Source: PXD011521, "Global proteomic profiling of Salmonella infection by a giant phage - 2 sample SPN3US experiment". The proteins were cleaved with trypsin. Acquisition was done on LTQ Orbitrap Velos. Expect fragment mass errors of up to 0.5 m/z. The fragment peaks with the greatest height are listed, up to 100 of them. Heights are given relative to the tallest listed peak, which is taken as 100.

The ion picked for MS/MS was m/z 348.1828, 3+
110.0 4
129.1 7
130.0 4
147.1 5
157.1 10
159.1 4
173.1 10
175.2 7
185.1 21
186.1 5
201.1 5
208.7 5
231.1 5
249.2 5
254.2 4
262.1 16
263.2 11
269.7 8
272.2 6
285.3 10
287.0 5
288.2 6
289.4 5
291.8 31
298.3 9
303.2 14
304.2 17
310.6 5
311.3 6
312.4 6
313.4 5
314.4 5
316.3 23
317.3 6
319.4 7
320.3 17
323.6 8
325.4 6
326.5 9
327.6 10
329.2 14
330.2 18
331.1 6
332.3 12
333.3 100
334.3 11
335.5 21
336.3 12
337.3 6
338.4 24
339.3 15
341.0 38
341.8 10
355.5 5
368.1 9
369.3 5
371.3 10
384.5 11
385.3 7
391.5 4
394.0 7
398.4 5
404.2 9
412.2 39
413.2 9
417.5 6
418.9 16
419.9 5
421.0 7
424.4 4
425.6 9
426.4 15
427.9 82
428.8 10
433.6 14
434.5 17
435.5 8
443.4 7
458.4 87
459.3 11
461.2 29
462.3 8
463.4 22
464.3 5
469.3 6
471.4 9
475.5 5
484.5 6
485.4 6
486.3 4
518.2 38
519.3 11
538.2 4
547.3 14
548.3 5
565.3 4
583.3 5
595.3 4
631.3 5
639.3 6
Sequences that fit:
1. (+26.02)-TFHIGGAASR	more likely than not
Fragment ions:
110.0 immonium H
157.1 y1-H2O+
175.2 y1+
262.1 y2+
291.8 b5++
316.3 y7++
320.3 b6++
333.3 y3+
404.2 y4+
412.2 b3+
413.2 b3+ 13C
458.4 y9++
461.2 y5+
462.3 y5+ 13C
518.2 y6+
519.3 y6+ 13C
631.3 y7+
639.3 b6+